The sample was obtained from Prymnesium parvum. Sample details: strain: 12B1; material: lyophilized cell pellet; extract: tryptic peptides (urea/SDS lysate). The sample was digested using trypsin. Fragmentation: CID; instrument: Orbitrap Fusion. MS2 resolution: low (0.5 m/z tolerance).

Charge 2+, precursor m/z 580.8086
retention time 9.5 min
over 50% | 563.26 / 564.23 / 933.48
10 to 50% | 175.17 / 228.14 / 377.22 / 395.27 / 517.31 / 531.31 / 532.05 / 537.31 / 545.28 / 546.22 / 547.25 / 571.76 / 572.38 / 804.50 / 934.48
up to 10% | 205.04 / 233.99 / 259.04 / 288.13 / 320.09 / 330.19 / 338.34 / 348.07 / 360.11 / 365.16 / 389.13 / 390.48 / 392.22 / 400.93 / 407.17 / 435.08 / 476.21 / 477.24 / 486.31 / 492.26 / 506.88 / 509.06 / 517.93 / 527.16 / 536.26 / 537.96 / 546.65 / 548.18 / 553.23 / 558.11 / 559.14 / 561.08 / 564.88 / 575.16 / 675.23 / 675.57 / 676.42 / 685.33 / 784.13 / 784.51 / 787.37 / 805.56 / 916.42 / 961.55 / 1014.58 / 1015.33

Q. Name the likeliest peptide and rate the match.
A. VKEEQAVTEK (high, 99%)

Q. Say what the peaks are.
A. 933.48 [y8]; 934.48 [y8 iso1]; 377.22 [y3]; 228.14 [b2]; 547.25 [y5]; 804.50 [y7]; 531.31 [y9²⁺]; 571.76 [precursor-H2O²⁺]; 476.21 [y4]; 784.51 [b7]; 685.33 [b6]; 1014.58 [b9]; 548.18 [y5 iso1]; 805.56 [y7 iso1]; 259.04 [y2-NH3]; 787.37 [y7-NH3]; 916.42 [y8-NH3]; 486.31 [b4]; 675.23 [y6]; 360.11 [y3-NH3]

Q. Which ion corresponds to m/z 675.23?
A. The annotation at m/z 675.23 is y6, which stands for the last 6 residues (QAVTEK), charge 1+.

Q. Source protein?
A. Radial spoke protein 3 (AB1Y20_016841, A0AB34I979), residues 231 to 240.

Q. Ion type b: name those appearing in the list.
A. b2, b4, b6, b7 and b9.